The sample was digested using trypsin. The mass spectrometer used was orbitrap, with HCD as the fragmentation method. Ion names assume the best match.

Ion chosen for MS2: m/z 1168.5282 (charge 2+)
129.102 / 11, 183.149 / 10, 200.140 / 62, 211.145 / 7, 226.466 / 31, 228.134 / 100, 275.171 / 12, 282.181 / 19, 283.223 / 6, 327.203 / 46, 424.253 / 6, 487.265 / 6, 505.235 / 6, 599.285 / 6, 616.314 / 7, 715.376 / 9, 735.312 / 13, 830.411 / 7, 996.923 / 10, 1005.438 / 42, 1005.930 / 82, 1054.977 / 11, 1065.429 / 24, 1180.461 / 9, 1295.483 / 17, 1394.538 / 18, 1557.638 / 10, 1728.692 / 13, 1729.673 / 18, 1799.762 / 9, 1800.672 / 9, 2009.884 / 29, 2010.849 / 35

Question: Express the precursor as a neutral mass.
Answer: 2335.042 Da, found by subtracting 1.00728 from the m/z and multiplying the difference by 2.

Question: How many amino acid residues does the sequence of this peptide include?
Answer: Number of residues: 22.

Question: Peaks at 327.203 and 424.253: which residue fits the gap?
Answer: A gap of 97.050 fits proline (P), residue mass 97.053.

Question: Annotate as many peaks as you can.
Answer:
- 275.171: y2
- 735.312: y6
- 1065.429: y10
- 1180.461: y11
- 1295.483: y12
- 1394.538: y13
- 1557.638: y14
- 1728.692: y16
- 2009.884: y19
- 1005.438: y19^2
- 1054.977: y20^2
- 228.134: b2
- 327.203: b3
- 424.253: b4
- 129.102: y1-H2O
- 996.923: y19-NH3^2
- 200.140: a2
- 183.149: int(PL-CO)
- 211.145: int(PL)
- 282.181: int(PLA)
- 616.314: int(PLAGNY)

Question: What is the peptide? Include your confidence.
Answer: NIVPLAGNYVDDGSGETDEDQK - 0.99

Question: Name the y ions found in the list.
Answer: y2, y6, y10, y11, y12, y13, y14, y16, y19 and y20.

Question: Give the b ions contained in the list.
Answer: b2, b3 and b4.

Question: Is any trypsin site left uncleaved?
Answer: The peptide contains none.